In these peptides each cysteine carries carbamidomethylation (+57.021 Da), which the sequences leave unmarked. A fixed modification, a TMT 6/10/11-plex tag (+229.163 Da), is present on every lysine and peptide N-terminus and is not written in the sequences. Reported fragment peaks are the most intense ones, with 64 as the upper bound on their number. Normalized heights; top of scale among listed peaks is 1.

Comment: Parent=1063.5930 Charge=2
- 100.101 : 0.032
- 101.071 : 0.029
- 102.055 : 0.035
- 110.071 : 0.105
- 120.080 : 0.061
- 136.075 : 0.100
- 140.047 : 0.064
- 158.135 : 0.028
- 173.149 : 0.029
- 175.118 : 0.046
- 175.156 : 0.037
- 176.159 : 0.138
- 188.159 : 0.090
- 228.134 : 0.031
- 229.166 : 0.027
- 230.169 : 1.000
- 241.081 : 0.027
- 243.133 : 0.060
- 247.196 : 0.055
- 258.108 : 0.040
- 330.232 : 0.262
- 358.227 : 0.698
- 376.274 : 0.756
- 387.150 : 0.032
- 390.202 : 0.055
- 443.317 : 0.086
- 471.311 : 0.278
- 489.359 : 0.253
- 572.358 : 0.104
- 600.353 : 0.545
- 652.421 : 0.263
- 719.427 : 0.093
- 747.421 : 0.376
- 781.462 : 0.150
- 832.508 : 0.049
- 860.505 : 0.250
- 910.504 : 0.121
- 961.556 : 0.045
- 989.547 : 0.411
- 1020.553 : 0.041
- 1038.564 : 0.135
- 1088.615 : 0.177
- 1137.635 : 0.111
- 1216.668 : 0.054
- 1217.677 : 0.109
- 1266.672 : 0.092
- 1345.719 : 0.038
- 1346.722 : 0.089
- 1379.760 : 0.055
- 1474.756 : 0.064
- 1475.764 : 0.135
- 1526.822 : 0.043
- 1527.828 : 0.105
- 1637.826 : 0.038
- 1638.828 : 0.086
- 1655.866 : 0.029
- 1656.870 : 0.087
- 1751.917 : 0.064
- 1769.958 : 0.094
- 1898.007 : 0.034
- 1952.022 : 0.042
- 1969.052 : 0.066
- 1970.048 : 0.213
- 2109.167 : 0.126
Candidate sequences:
#1 QLEFLEVQEEYIK [very strong, 99%]
Elemental formula: C93[13C]8H158N18[15N]2O29
Theoretical neutral mass: 2125.1713 Da
Precursor mass error: +0.1 ppm
Matched intensity: 80%
Bond coverage: 12 of 12
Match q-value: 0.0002
Measured neutral mass: 2125.171 Da
Residues whose order the peaks leave open: none
Peak identities: 230.169 [tag ion], 376.274 [y1], 358.227 [b1], 600.353 [b3], 989.547 [b6], 747.421 [b4], 471.311 [b2], 652.421 [y3], 330.232 [a1], 489.359 [y2], 860.505 [b5], 1088.615 [b7], 781.462 [y4], 1038.564 [y6], 910.504 [y5], 1137.635 [y7], 572.358 [a3], 136.075 [imm Y], 719.427 [a4], 1266.672 [y8], 443.317 [a2], 1638.828 [y11-NH3], 1474.756 [b10], 1751.917 [y12-NH3], 120.080 [imm F], 243.133 [internal LE], 1379.760 [y9], 390.202 [internal LEF], 1216.668 [b8], 832.508 [a5], 961.556 [a6], 1526.822 [y10], 1020.553 [y6-H2O], 258.108 [internal QE], 1345.719 [b9], 1637.826 [b11], 102.055 [imm E], 387.150 [internal QEE], 228.134 [internal VQ], 101.071 [imm Q], 1655.866 [y11]

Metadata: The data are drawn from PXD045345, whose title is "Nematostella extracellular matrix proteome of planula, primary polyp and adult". Taxon: Nematostella vectensis. Conditions of this sample: material: decellularized mesoglea (extracellular matrix). Enzymatic digestion was performed using trypsin. MS used: Q Exactive.